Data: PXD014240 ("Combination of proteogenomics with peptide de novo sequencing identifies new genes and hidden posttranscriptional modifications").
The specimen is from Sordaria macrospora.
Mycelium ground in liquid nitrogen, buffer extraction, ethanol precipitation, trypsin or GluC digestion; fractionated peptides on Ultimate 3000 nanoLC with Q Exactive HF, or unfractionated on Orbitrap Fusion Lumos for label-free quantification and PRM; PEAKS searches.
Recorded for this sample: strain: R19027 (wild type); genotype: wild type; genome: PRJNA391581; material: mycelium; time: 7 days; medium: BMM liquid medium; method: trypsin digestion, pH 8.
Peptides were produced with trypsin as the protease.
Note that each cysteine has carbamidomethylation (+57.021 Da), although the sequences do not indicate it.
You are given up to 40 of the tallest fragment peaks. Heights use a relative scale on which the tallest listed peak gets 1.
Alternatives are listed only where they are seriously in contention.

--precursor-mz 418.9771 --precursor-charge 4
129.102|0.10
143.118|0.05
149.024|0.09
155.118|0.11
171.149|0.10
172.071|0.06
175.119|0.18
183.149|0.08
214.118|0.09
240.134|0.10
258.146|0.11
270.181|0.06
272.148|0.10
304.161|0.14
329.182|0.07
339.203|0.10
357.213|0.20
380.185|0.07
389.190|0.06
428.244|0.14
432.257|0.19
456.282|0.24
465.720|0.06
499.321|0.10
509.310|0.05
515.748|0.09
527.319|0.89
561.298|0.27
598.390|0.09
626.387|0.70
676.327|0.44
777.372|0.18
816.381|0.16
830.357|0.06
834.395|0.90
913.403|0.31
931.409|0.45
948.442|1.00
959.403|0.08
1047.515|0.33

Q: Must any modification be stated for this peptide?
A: Nope.

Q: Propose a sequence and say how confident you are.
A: KEVVAVVNGTDEKER
Confidence: 0.99

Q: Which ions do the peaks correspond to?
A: 172.071 is int. NG; 175.119 is y1; 214.118 is int. VN; 240.134 is b2-H2O; 258.146 is b2; 270.181 is int. VVA; 272.148 is y4-H2O 2+; 304.161 is y2; 339.203 is b3-H2O; 357.213 is b3; 380.185 is y6-H2O 2+; 389.190 is y6 2+; 432.257 is y3; 456.282 is b4; 465.720 is y8-H2O 2+; 499.321 is a5; 509.310 is b5-H2O; 515.748 is y9-NH3 2+; 527.319 is b5; 561.298 is y4; 598.390 is a6; 626.387 is b6; 676.327 is y5; 777.372 is y6; 816.381 is y7-H2O; 834.395 is y7; 931.409 is y8-NH3; 948.442 is y8; 1047.515 is y9

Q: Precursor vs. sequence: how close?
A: Theory gives m/z 418.9771; the error is then +0.1 ppm.

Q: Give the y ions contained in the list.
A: y1, y2, y3, y4, y5, y6, y7, y8 and y9.